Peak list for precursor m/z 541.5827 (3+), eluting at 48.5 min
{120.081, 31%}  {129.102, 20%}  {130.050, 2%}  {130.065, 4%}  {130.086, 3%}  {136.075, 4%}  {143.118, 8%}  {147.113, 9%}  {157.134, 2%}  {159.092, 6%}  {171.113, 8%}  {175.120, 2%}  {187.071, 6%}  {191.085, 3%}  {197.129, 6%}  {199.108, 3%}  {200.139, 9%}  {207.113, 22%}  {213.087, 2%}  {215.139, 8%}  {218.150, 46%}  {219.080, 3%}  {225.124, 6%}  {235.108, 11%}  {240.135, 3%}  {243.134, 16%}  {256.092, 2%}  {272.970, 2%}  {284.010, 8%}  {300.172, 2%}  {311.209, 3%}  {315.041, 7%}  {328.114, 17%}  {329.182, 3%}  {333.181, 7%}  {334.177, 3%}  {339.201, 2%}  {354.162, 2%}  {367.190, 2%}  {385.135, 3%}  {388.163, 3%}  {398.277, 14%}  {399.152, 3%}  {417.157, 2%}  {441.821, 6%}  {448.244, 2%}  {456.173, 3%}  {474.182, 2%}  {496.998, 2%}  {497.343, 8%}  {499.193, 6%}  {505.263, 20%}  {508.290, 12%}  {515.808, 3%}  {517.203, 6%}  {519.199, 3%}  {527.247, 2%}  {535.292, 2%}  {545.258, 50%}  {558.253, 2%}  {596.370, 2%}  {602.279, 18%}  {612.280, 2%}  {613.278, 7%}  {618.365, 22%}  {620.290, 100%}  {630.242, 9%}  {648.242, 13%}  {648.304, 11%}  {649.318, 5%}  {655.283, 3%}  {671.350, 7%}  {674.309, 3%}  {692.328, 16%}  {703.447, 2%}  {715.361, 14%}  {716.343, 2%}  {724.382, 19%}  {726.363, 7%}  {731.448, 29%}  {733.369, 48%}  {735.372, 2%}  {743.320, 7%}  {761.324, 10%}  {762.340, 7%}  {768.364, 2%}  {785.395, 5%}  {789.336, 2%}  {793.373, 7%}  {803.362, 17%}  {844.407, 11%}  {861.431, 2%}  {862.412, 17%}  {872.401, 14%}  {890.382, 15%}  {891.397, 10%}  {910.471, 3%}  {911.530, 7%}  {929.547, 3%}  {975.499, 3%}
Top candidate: MSGGWELELN[+0.9840]GTEAK - 99%
Modifications: deamidation on N10; Monoisotopic mass: 1621.7294 Da; Intensity explained: 43%; Bond coverage: 10 of 14; Protein: Complement component 1 Q subcomponent-binding protein, mitochondrial (C1QBP, Q07021); Taxon: Homo sapiens; Precursor neutral mass: 1621.726 Da; Residues the ladder does not order: M1-S2, G3-W5, T12-E13
Peaks accounted for:
y1-H2O 129.10
y1-NH3 130.09
y1 147.11
W immonium 159.09
a2 191.09
y2-H2O 200.14
y2 218.15
b2 219.08
y3-H2O 329.18
y7²⁺ 367.19
SGGW internal 388.16
y4 448.24
y5 505.26
b5 519.20
WELE internal 558.25
y6-H2O 602.28
y6 620.29
b6-H2O 630.24
b6 648.24
y7-H2O 715.36
y7-NH3 716.34
y7 733.37
b7-H2O 743.32
b7 761.32
y8-H2O 844.41
y8 862.41
b8 890.38
y9 975.50

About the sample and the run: Taxonomy: Homo sapiens. Peptides were generated by digestion with trypsin. Fragmented by HCD.